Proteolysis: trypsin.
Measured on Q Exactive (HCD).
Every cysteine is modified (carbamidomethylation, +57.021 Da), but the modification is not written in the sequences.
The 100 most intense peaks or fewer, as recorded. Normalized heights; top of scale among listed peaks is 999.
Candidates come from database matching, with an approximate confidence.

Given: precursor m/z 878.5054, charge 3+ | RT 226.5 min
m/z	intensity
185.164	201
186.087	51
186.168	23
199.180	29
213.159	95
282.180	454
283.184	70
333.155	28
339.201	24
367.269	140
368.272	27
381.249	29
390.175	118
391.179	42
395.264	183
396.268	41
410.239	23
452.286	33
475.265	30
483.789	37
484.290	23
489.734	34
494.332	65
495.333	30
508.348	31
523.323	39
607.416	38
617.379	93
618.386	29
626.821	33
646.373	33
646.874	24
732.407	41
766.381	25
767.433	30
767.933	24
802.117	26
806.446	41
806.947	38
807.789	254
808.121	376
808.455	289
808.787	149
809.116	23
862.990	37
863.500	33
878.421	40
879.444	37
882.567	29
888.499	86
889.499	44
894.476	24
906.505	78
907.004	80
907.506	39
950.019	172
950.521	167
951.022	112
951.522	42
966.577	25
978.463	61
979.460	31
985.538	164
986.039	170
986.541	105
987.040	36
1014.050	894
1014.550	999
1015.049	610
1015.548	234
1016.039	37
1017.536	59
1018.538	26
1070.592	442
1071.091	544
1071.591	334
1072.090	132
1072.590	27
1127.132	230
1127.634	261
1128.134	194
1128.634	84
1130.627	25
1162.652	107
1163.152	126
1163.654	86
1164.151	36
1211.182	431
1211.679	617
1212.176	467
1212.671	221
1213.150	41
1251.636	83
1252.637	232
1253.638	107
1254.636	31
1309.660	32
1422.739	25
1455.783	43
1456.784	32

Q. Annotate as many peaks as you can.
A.
* 1014.550 = y(19)++ iso1
* 1014.050 = y(19)++
* 1211.679 = y(23)++ iso1
* 1015.049 = y(19)++ iso2
* 1071.091 = y(20)++ iso1
* 1212.176 = y(23)++ iso2
* 282.180 = int PAL
* 1070.592 = y(20)++
* 1211.182 = y(23)++
* 808.121 = y(23)+++ iso1
* 1071.591 = y(20)++ iso2
* 808.455 = y(23)+++ iso2
* 1127.634 = y(21)++ iso1
* 807.789 = y(23)+++
* 1015.548 = y(19)++ iso3
* 1127.132 = y(21)++
* 1212.671 = y(23)++ iso3
* 185.164 = a(2)
* 1128.134 = y(21)++ iso2
* 395.264 = int PALI
* 950.019 = y(17)++
* 986.039 = y(18)++ iso1
* 950.521 = y(17)++ iso1
* 985.538 = y(18)++
* 808.787 = y(23)+++ iso3
* 1072.090 = y(20)++ iso3
* 1163.152 = y(22)++ iso1
* 951.022 = y(17)++ iso2
* 1162.652 = y(22)++
* 986.541 = y(18)++ iso2
* 213.159 = b(2)
* 617.379 = y(5)
* 1163.654 = y(22)++ iso2
* 888.499 = y(8)
* 1128.634 = y(21)++ iso3
* 907.004 = y(16)++ iso1
* 906.505 = y(16)++
* 283.184 = int PAL iso1
* 494.332 = b(5)
* 1017.536 = y(9)
* 889.499 = y(8) iso1
* 1455.783 = y(13)
* 951.522 = y(17)++ iso3
* 396.268 = int PALI iso1
* 806.446 = y(14)++
* 732.407 = y(6)
* 523.323 = int PALIGA
* 907.506 = y(16)++ iso2
* 607.416 = b(6)
* 806.947 = y(14)++ iso1
* 862.990 = y(15)++
* 1164.151 = y(22)++ iso3
* 987.040 = y(18)++ iso3
* 452.286 = int PALIG
* 1456.784 = y(13) iso1
* 495.333 = b(5) iso1
* 381.249 = b(4)
* 618.386 = y(5) iso1
* 1018.538 = y(9) iso1
* 1130.627 = y(10)
* 186.168 = a(2) iso1

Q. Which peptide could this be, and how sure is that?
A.
#1 IVPALIGASSLRPEVIEGVDLMVVR, probability 99%